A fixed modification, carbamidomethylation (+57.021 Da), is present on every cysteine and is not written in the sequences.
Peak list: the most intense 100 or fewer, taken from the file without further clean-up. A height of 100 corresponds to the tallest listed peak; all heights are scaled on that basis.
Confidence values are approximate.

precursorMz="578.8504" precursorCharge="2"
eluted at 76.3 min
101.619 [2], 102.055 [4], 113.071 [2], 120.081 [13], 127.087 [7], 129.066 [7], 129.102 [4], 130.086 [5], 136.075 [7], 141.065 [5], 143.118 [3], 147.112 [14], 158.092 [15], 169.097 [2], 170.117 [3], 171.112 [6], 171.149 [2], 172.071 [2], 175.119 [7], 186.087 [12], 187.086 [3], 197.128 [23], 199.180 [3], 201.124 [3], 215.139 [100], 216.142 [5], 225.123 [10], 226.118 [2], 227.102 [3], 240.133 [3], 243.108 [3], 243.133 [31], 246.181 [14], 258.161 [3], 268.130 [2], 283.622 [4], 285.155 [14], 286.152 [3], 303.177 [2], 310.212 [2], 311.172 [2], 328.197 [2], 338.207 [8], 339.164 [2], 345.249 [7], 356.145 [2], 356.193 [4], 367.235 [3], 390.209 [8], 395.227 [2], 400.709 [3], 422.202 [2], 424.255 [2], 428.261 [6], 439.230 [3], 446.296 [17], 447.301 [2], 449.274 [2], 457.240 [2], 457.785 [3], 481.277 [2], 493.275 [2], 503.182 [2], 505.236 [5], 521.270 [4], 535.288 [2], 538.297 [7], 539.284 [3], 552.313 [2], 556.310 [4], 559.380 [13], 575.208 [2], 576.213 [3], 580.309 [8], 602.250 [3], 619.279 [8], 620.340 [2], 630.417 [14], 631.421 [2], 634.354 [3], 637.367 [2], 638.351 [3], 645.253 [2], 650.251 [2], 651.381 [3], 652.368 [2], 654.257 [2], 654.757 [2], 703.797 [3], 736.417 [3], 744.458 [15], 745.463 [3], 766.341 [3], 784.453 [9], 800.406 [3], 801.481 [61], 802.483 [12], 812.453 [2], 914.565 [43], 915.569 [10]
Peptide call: EILGNALTVVK, almost certain
Molecular formula: C52H93N13O16
Calculated mass: 1155.6863 Da
Error: -0.1 ppm
Bonds covered: 9 of 10
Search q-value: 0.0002
From protein: Rubisco LSMT substrate-binding domain-containing protein (AXG93_4876s1110, A0A176WC59)
Position in protein: 512-522
Organism: Marchantia polymorpha
Precursor neutral mass: 1155.686 Da
Residues whose order the peaks leave open: E1-I2
Labelled peaks:
215.139	a2
801.481	y8
914.565	y9
243.133	b2
446.296	y4
158.092	int(NA-CO)
744.458	y7
147.112	y1
285.155	int(LGN)
630.417	y6
246.181	y2
559.380	y5
186.087	int(NA)
802.483	y8 13C
225.123	b2-H2O
915.569	y9 13C
784.453	y8-NH3
338.207	b3-H2O
345.249	y3
171.112	int(LG)
130.086	y1-NH3
216.142	a2 13C
356.193	int(LGNA)
129.102	y1-H2O
102.055	a1
143.118	int(LG-CO)
243.108	int(GNA)
745.463	y7 13C
201.124	int(TV)
457.785	y9²⁺
449.274	y9-NH3²⁺
812.453	b8
395.227	b4-H2O
631.421	y6 13C
172.071	int(GN)
447.301	y4 13C

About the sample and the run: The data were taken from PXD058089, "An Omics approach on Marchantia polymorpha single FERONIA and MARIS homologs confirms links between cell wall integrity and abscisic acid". Derived from Marchantia polymorpha. Conditions of this sample: run type: fraction series; material: thallus with rhizoids; pooled conditions: Tak-1, Tak-2, Mpfer-1, Mpmri-1; extract: strong cation exchange fractionation; fraction: SCX fraction 6. Proteins were cut into peptides with trypsin. Tandem mass spectra were obtained on Q Exactive Plus by means of HCD fragmentation.